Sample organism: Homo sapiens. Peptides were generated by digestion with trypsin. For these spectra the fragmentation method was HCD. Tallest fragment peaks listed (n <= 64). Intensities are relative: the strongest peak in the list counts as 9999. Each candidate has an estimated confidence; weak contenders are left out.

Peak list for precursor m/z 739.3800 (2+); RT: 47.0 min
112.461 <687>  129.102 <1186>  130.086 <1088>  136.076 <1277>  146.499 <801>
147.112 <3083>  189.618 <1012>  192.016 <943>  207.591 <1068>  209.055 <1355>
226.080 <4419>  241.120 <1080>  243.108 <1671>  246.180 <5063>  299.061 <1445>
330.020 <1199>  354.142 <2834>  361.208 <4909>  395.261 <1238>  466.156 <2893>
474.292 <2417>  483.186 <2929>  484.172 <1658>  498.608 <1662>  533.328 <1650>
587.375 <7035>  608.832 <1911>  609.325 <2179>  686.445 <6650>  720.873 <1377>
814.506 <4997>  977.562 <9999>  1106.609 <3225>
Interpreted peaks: 147.112 = y1, 246.180 = y2, 361.208 = y3, 474.292 = y4, 587.375 = y5, 686.445 = y6, 814.506 = y7, 977.562 = y8, 1106.609 = y9, 243.108 = b2, 129.102 = y1-H2O, 130.086 = y1-NH3, 609.325 = y10-H2O++, 226.080 = b2-NH3, 354.142 = b3-H2O, 483.186 = b4-H2O, 484.172 = b4-NH3, 136.076 = immonium Y
Putative peptide: QNQ(+0.98)EYQVLLDVK
Est. probability: 80%
Also possible: Q(+0.98)NQEYQVLLDVK, 10%; QN(+0.98)QEYQVLLDVK, 5%